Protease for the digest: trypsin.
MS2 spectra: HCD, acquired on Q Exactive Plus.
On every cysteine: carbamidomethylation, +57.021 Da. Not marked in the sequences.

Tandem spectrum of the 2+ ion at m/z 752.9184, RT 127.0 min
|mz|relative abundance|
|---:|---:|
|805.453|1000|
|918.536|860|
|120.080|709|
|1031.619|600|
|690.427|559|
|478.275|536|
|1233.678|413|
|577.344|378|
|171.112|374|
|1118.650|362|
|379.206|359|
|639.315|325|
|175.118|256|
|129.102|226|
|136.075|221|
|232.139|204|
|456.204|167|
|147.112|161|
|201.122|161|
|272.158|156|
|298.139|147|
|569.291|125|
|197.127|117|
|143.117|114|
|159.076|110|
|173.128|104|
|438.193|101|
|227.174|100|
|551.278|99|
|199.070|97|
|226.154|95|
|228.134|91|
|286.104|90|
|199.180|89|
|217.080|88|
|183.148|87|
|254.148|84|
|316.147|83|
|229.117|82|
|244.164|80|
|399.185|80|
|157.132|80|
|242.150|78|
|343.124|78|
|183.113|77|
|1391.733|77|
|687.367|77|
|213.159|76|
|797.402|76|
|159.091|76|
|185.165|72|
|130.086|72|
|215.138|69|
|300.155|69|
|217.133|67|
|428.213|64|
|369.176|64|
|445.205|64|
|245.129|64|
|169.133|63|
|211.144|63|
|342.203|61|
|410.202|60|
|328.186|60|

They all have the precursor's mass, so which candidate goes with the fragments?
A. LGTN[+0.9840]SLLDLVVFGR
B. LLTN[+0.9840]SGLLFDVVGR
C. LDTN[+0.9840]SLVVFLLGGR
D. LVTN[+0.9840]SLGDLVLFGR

Answer: A (LGTN[+0.9840]SLLDLVVFGR).

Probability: 0.99
Assigned peaks: 120.080 [immonium F], 143.117 [a2], 159.076 [GT internal], 171.112 [b2], 173.128 [SL-CO internal], 175.118 [y1], 183.113 [SL-H2O internal], 185.165 [LV-CO internal], 199.070 [TN[+0.9840]-H2O internal], 199.180 [LL-CO internal], 201.122 [SL internal], 213.159 [LV internal], 217.080 [TN[+0.9840] internal], 227.174 [LL internal], 229.117 [LD internal], 232.139 [y2], 244.164 [a3], 254.148 [b3-H2O], 272.158 [b3], 298.139 [N[+0.9840]SL-H2O internal], 316.147 [N[+0.9840]SL internal], 328.186 [DLV internal], 342.203 [LLD internal], 369.176 [b4-H2O], 379.206 [y3], 456.204 [b5-H2O], 478.275 [y4], 569.291 [b6-H2O], 577.344 [y5], 687.367 [y13-H2O²⁺], 690.427 [y6], 797.402 [b8-H2O], 805.453 [y7], 918.536 [y8], 1031.619 [y9], 1118.650 [y10], 1233.678 [y11], 1391.733 [y13]